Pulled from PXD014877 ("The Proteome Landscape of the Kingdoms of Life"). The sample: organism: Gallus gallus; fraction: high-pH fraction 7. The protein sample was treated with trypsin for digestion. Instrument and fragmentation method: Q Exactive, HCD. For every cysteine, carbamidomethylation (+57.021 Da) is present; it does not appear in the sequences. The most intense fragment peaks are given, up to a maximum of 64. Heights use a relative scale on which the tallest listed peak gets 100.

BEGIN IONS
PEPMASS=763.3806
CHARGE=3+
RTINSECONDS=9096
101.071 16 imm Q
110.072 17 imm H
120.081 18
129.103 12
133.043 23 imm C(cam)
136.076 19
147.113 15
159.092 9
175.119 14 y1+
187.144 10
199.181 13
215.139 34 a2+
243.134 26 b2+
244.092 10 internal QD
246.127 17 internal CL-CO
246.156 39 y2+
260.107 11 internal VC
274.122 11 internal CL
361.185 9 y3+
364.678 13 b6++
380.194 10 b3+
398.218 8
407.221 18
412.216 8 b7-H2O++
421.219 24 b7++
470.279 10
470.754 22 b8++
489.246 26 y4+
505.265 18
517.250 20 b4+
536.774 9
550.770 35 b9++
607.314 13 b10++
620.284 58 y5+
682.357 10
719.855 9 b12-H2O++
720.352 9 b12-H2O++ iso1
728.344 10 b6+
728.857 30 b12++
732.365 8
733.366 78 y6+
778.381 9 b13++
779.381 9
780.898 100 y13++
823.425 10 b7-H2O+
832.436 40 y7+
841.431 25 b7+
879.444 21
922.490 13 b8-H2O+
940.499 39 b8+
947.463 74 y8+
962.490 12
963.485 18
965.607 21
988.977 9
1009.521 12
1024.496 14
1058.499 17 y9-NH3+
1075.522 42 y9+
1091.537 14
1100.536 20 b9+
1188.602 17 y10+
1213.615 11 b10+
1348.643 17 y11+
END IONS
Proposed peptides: {"ELHHPNIVCLQDVLMQDAR": "99%"}
Modified residues: only the fixed ones
Chemical formula: C97H158N30O30S2
Theoretical neutral mass: 2287.1202 Da
Precursor error: -0.1 ppm
Intensity explained: 77%
From protein: Cyclin-dependent kinase 1 (CDK1, P13863)
Location: 57-75
Precursor neutral mass: 2287.120 Da